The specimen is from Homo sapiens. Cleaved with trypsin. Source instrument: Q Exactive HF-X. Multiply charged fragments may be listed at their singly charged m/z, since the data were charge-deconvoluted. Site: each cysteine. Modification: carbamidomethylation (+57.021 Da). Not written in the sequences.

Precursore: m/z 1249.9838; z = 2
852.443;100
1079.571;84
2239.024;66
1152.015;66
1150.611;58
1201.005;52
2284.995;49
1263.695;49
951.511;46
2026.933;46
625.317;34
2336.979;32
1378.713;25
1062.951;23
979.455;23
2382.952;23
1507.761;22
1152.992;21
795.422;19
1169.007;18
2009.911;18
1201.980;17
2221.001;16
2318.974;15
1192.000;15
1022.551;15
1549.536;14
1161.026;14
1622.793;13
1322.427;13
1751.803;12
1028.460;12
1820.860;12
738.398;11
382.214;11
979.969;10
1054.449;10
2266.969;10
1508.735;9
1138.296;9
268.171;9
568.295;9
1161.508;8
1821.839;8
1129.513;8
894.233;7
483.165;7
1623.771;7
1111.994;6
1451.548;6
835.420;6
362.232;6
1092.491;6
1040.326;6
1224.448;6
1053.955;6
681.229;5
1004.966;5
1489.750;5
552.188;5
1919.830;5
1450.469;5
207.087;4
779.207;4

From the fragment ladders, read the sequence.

Precursor record: m/z 1249.9838 | charge 2+ | neutral mass 2497.953 Da.

y series (read from the C-terminus; start 19.018, water plus a proton):
y 268.171: +249.153 = an unresolved gap
y 382.214: +114.043 = N
y 568.295: +186.081 = W
y 625.317: +57.022 = G
y 738.398: +113.081 = L/I
y 795.422: +57.024 = G
y 852.443: +57.021 = G
y 951.511: +99.068 = V
y 1022.551: +71.040 = A
y 1079.571: +57.020 = G
y 1150.611: +71.040 = A
y 1263.695: +113.084 = L/I
y 1378.713: +115.018 = D
y 1507.761: +129.048 = E
y 1622.793: +115.032 = D
From the final y ion to the full peptide (MH+): 876.17 = an unresolved gap

So far the sequence reads <876.17>DEDLAGAVGGLGWN<249.153>, with masses in place of the unread parts. Leu and Ile weigh the same, so both are written L.

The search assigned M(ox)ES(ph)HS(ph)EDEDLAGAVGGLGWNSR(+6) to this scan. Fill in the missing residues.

M(ox)ES(ph)HS(ph)E accounts for the 876.17 gap (calc. 876.176).
SR(+6) accounts for the 249.153 gap (calc. 249.153).
Calculated mass 2497.955 Da; observed 2497.953 Da.

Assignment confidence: 0.99
Peak assignments: 268.171 y2, 382.214 y3, 483.165 b4-98, 568.295 y4, 625.317 y5, 738.398 y6, 779.207 b6-98, 795.422 y7, 835.420 y8-17, 852.443 y8, 894.233 b7-98, 951.511 y9, 979.455 y19-98(2+), 1022.551 y10, 1028.460 y19(2+), 1062.951 y20-98(2+), 1079.571 y11, 1138.296 b9-98, 1150.611 y12, 1201.005 precursor-98(2+), 1263.695 y13, 1322.427 b11-98, 1378.713 y14, 1450.469 b13-98, 1489.750 y15-18, 1507.761 y15, 1549.536 b14-98, 1622.793 y16, 1820.860 y18-98